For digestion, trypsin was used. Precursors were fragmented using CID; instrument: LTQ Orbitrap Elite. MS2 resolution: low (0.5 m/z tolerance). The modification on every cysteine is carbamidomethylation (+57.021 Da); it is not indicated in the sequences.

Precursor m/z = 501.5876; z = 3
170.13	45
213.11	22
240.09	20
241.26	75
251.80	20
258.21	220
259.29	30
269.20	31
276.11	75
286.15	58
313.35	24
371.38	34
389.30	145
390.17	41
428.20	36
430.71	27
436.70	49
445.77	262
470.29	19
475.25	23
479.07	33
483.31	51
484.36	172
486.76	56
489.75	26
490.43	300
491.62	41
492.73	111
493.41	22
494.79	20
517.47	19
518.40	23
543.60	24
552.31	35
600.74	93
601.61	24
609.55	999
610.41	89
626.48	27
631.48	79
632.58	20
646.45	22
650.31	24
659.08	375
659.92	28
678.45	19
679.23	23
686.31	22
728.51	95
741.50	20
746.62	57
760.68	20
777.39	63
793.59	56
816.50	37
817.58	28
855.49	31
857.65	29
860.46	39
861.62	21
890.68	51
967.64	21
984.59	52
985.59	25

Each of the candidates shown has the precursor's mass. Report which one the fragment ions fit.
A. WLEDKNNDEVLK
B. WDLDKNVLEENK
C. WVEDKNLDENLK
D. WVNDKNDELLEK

Option D: WVNDKNDELLEK. b and y ions matched to peaks: 2 for A, 8 for B, 5 for C and 14 for D.

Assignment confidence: confident
Peak annotations:
276.11: y_2
389.30: y_3
631.48: y_5
860.46: y_7
494.79: y_8++
552.31: y_9++
609.55: y_10++
659.08: y_11++
286.15: b_2
436.70: b_7++
484.36: y_4-H2O
728.51: y_6-H2O
258.21: a_2 or y_2-H2O
600.74: y_10-H2O++ or y_10-NH3++
390.17: y_3 isotope
632.58: y_5 isotope
861.62: y_7 isotope